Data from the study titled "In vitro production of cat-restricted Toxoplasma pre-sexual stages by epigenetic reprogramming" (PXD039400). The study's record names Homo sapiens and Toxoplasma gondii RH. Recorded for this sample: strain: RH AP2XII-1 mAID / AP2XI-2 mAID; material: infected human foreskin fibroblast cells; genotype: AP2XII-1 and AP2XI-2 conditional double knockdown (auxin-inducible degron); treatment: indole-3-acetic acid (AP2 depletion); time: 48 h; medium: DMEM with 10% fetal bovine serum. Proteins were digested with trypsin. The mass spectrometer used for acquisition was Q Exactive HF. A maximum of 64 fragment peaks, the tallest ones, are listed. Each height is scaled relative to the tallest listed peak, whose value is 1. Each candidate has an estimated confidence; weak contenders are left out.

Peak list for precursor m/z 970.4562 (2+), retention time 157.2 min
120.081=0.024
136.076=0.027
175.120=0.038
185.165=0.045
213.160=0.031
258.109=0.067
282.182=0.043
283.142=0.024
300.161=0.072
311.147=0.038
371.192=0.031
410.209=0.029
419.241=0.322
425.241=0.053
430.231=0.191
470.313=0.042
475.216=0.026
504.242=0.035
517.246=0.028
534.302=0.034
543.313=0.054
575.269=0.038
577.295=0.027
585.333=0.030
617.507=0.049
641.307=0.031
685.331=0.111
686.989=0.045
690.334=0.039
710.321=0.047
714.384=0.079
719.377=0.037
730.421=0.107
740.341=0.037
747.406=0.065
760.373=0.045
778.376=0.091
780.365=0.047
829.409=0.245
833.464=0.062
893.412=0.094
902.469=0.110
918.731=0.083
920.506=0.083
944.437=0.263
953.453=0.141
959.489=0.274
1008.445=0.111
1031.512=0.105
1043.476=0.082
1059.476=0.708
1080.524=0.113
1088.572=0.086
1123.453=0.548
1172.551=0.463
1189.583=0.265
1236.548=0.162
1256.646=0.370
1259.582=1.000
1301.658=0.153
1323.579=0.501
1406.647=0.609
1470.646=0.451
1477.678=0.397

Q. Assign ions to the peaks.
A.
| m/z | ion |
|---|---|
| 120.08 | F immonium |
| 175.12 | y1 |
| 185.17 | a2 |
| 213.16 | b2 |
| 258.11 | internal GEA |
| 371.19 | internal LGEA |
| 470.31 | y4-CH4SO |
| 534.30 | y4 |
| 585.33 | y5-CH4SO |
| 714.38 | y6-CH4SO |
| 760.37 | y6-H2O |
| 778.38 | y6 |
| 829.41 | y7-CH4SO |
| 893.41 | y7 |
| 944.44 | y8-CH4SO |
| 1008.45 | y8 |
| 1123.45 | y9 |
| 1172.55 | y10-CH4SO |
| 1236.55 | y10 |
| 1259.58 | y11-CH4SO |
| 1323.58 | y11 |
| 1406.65 | y12-CH4SO |
| 1470.65 | y12 |
| 1477.68 | y13-CH4SO |

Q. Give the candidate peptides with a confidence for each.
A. VLGEAFSLDDDEDM(+15.99)VIR
How sure: high, 99%